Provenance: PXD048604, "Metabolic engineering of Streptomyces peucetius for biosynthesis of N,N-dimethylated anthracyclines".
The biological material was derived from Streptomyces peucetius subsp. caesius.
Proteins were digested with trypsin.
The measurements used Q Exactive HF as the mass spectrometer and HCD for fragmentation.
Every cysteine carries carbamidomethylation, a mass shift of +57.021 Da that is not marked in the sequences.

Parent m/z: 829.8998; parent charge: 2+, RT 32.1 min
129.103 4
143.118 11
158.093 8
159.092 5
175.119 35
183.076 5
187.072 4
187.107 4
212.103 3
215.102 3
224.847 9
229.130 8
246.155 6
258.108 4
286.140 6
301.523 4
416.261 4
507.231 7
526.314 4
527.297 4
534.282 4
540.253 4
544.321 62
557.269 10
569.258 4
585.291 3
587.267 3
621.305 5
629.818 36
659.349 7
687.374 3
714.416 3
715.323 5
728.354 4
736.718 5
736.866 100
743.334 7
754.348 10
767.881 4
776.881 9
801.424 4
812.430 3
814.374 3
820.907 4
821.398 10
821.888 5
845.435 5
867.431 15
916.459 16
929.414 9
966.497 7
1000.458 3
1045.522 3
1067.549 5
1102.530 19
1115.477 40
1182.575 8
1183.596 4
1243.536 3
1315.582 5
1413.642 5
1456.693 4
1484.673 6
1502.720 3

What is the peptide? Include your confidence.
ADVDRGEAWDQAVAR [99%]

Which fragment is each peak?
* 736.87 = y13(2+)
* 544.32 = y5
* 1115.48 = b10
* 629.82 = y11(2+)
* 175.12 = y1
* 1102.53 = y10
* 916.46 = y8
* 557.27 = b5
* 158.09 = y1-17
* 229.13 = y2-17
* 743.33 = b7
* 659.35 = y6
* 246.16 = y2
* 286.14 = b3
* 1484.67 = b14
* 845.44 = y7
* 159.09 = immonium W
* 1413.64 = b13
* 621.31 = y11-17(2+)
* 187.11 = int DV-28
* 187.07 = b2
* 1456.69 = a14
* 527.30 = y5-17
* 258.11 = int GEA
* 728.35 = y13-17(2+)
* 416.26 = y4
* 1243.54 = b11
* 215.10 = int DV
* 1000.46 = b9
* 814.37 = b8

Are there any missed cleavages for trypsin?
1, located after R5.

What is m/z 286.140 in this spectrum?
m/z 286.140, ion b3, the first 3 residues (ADV), charge 1+.

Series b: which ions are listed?
b2, b3, b5, b7, b8, b9, b10, b11, b13 and b14.